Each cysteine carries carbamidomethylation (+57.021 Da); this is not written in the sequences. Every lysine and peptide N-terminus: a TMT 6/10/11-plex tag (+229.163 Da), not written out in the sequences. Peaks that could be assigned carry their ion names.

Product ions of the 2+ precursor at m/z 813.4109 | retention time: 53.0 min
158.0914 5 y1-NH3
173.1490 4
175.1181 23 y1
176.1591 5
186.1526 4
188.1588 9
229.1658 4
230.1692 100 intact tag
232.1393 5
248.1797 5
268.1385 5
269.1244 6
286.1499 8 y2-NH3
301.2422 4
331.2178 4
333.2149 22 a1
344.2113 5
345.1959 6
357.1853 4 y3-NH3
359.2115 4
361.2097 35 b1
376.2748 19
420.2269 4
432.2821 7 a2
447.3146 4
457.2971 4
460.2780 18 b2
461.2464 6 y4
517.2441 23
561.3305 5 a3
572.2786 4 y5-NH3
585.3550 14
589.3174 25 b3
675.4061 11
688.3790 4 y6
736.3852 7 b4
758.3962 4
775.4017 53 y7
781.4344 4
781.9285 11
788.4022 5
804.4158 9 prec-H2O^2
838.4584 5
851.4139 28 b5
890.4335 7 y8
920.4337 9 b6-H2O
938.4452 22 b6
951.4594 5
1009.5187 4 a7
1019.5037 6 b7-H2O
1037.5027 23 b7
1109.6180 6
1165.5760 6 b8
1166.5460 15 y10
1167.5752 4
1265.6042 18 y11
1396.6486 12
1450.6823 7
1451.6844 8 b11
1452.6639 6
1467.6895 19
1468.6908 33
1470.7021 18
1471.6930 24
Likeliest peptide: MVEFDSVQSAQR
Confidence in the match: very high
PTMs: only the fixed ones; Monoisotopic mass: 1624.8082 Da; Intensity explained: 61%; Bonds covered: 9 of 11; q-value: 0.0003; Specificity: one end was not made by the enzyme; Stretches of unproven order: S9-Q11

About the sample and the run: Species in the dataset: Homo sapiens and Mus musculus. Recorded for this sample: method: TMT isobaric labelling, high pH reversed-phase fractionation, nanoLC-MS/MS DDA; fraction: fraction 10. Cleaved with trypsin. Fragmentation mode: HCD.